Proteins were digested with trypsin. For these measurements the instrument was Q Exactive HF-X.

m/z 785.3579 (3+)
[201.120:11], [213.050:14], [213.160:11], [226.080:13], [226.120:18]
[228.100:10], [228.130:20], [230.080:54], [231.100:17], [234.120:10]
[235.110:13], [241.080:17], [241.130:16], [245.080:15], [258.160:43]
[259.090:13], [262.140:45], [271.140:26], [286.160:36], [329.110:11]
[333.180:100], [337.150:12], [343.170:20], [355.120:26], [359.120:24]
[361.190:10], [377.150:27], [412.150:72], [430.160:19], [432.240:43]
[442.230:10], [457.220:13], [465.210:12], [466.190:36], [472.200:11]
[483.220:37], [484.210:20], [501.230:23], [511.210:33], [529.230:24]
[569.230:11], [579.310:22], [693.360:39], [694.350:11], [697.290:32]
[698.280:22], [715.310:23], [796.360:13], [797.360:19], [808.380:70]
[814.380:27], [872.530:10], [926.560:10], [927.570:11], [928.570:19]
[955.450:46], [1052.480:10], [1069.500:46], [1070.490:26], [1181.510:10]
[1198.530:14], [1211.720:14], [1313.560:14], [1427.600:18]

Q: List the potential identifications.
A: EENGVWVLNDENFDNFVADK (high, 99%)

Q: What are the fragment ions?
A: 213.160 is int VL | 231.100 is a2 | 241.080 is b2-H2O | 259.090 is b2 | 262.140 is y2 | 271.140 is int NGV | 333.180 is y3 | 355.120 is b3-H2O | 359.120 is int NDE | 361.190 is int NFV | 412.150 is b4-H2O | 430.160 is b4 | 432.240 is y4 | 442.230 is int VLND | 457.220 is int NGVW | 472.200 is int LNDE | 501.230 is a5 | 511.210 is b5-H2O | 529.230 is b5 | 579.310 is y5 | 693.360 is y6 | 697.290 is b6-H2O | 698.280 is b6-NH3 | 715.310 is b6 | 796.360 is b7-H2O | 797.360 is b7-NH3 | 808.380 is y7 | 814.380 is b7 | 955.450 is y8 | 1052.480 is y9-NH3 | 1069.500 is y9 | 1181.510 is y10-NH3 | 1198.530 is y10 | 1313.560 is y11 | 1427.600 is y12

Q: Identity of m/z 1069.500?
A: The signal at m/z 1069.500 is annotated y9: the last 9 residues (NFDNFVADK), charge 1+.